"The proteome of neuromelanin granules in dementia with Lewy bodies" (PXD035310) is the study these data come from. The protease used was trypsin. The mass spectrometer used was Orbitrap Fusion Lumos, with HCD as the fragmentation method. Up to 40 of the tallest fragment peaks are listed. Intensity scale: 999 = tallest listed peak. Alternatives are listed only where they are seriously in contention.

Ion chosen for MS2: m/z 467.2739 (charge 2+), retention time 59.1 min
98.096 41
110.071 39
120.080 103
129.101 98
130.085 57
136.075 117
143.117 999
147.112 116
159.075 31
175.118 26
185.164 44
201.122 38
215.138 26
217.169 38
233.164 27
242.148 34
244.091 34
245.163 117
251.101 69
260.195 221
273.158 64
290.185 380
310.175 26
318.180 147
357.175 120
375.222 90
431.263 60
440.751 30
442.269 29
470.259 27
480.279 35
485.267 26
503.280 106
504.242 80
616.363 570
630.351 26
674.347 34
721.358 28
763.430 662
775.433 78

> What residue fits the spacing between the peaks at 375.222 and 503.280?
The interval measures 128.058 and matches glutamine (Q), residue mass 128.059.

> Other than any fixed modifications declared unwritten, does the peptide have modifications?
Yes. Modification entry: carbamidomethylation on the N-terminus.

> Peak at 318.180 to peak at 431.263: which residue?
Difference 113.083, in line with leucine or isoleucine (L/I) (residue mass 113.084).

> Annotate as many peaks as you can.
147.112 [y1]; 260.195 [y2]; 375.222 [y3]; 503.280 [y4]; 616.363 [y5]; 763.430 [y6]; 318.180 [b2]; 431.263 [b3]; 674.347 [b5]; 129.101 [y1-18]; 130.085 [y1-17]; 485.267 [y4-18]; 143.117 [a1]; 290.185 [a2]; 242.148 [int LQ]; 244.091 [int QD]; 357.175 [int LQD]; 470.259 [int LQDI]; 504.242 [int FLQD]; 120.080 [imm(F)]

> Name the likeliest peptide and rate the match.
1) [Carbamidomethyl]-IFLQDIK 85%